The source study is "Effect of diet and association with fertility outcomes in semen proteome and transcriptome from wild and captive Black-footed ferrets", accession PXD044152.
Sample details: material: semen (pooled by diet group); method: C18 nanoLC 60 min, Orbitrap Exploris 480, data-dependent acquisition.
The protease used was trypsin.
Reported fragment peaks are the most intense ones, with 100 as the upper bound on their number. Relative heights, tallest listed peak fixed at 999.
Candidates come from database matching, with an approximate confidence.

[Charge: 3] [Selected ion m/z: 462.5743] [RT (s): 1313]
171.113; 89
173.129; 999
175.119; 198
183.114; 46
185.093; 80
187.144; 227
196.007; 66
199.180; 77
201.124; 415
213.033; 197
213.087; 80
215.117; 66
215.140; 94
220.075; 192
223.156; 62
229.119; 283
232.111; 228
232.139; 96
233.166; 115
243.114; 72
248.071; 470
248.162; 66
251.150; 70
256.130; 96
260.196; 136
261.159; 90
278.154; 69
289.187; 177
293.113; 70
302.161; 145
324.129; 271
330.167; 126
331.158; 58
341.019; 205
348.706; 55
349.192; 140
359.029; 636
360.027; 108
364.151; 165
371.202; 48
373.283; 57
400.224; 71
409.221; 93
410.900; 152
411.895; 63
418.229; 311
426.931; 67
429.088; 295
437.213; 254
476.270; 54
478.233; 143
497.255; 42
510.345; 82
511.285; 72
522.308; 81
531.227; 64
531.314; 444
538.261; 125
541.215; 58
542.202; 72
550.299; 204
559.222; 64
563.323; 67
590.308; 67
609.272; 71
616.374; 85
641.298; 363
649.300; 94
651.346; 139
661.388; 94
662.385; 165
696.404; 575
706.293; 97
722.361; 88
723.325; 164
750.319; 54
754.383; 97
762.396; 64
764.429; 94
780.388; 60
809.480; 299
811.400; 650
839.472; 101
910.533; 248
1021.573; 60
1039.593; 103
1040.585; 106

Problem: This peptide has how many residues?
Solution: Length: 12 residues.

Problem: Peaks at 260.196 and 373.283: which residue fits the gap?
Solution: The interval measures 113.087 and matches leucine or isoleucine (L/I), residue mass 113.084.

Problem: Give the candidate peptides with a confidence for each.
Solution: SC[Carbamidomethyl]VETLGEHIIK (0.99)

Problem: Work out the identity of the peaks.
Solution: y3^2+ 187.144 | a2 220.075 | b2 248.071 | y2 260.196 | y6^2+ 348.706 | y3 373.283 | y4 510.345 | y9-H2O^2+ 511.285 | b5-H2O 559.222 | y6 696.404 | y7 809.480 | y8 910.533 | y9-H2O 1021.573 | y9 1039.593

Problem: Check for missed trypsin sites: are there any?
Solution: No missed cleavages.

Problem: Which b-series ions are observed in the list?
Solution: b2.

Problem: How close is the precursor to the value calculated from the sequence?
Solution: The theoretical m/z is 462.5746, which gives an error of -0.7 ppm.

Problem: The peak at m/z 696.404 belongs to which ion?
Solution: That peak, m/z 696.404, is y6: the last 6 residues (GEHIIK), charge 1+.